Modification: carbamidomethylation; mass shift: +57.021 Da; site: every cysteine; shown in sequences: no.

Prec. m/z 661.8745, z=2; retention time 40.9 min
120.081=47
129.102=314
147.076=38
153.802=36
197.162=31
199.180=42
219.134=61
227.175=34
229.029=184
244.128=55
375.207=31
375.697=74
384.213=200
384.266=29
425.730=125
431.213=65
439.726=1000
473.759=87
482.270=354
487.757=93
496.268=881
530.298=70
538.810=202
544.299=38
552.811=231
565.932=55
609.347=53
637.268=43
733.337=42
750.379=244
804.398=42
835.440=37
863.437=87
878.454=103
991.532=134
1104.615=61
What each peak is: y2 +LS at 219.134 | b6 at 750.379 | b6^2 at 375.697 | b7 +Q at 878.454 | b7^2 at 439.726 | b8 +L at 991.532 | b8^2 at 496.268 | b9 +I at 1104.615 | b9^2 at 552.811 | b10^2 +L at 609.347 | b7-17^2 at 431.213 | b8-17^2 at 487.757 | b9-17^2 at 544.299 | LI-28 internal at 199.180 | LI internal at 227.175
Proposed peptide: KLNEQHQLILS (prob. 0.99)
Mods: none | Monoisotopic mass: 1321.7354 Da | Mass error: -0.7 ppm | Explained intensity: 60% | Cleavages seen: 5 of 10 | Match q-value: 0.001 | Protein match: Stromal membrane-associated protein 1 (SMAP1, Q8IYB5) | Protein's organism: Homo sapiens | Precursor neutral mass: 1321.734 Da | Order not fixed by the main ion series: K1-H6

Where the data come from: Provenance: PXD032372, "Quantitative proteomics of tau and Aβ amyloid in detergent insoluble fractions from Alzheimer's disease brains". The sample comes from Homo sapiens. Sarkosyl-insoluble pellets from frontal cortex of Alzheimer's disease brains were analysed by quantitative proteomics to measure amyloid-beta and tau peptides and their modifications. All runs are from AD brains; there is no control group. Sample conditions: material: frontal cortex; clinical group: Alzheimer's disease. The digest was prepared with Lys-N. Fragmentation was carried out by HCD, with Orbitrap Eclipse as the instrument.